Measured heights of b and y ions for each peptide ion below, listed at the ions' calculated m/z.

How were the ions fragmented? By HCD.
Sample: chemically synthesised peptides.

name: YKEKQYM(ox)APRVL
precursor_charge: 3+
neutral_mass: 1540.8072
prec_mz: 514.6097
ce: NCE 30
mz_array: [132.102,231.170,242.666,292.166,339.184,387.271,420.716,421.208,433.234,484.324,494.234,497.263,529.752,555.361,561.310,625.832,677.362,689.879,702.397,840.425,865.460,993.519]
intensity_array: [0.108,0.025,0.059,0.157,0.028,0.031,0.046,0.091,0.068,0.560,0.060,0.043,0.043,0.386,0.216,1.000,0.050,0.542,0.165,0.027,0.150,0.104]
label: ["y1+","y2+","y4++","b2+","b5++","y3+","b6++","b3+","y7++","y4+","b7++","y8++","b8++","y5+","y9++","y10++","b5+","y11++","y6+","b6+","y7+","y8+"]

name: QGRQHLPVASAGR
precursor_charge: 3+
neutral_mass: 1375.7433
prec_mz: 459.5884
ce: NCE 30
mz_array: [175.119,232.140,303.178,304.157,329.188,342.188,360.699,385.730,390.210,409.225,454.259,461.247,470.247,560.315,607.306,624.850,657.368,720.390,770.452]
intensity_array: [0.057,0.007,0.020,0.306,0.340,0.010,0.193,0.011,0.109,0.043,0.024,0.561,0.032,0.214,0.460,0.011,1.000,0.249,0.011]
label: ["y1+","y2+","y3+","b5++","y7++","b3+","b6++","y8++","y4+","b7++","y9++","y5+","b4+","y6+","b5+","y12++","y7+","b6+","y8+"]

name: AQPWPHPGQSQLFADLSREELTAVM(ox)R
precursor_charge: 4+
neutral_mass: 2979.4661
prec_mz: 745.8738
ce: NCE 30
mz_array: [175.119,200.103,297.156,297.157,492.260,500.243,593.308,604.309,660.851,661.339,706.392,717.347,718.364,753.883,755.383,801.069,827.417,833.420,883.959,895.446,927.797,947.988,991.504,1084.044,1132.571,1249.626]
intensity_array: [0.088,1.000,0.017,0.017,0.016,0.022,0.047,0.054,0.187,0.231,0.057,0.022,0.206,0.277,0.302,0.123,0.382,0.829,0.176,0.103,0.699,0.043,0.091,0.059,0.645,0.147]
label: ["y1+","b2+","b3+","y5++","y4+","b9++","y5+","y10++","y11++","y17+++","y6+","b6+","y12++","y13++","y20+++","y21+++","y14++","y22+++","y15++","y23+++","y24+++","y16++","y17++","y19++","y20++","y22++"]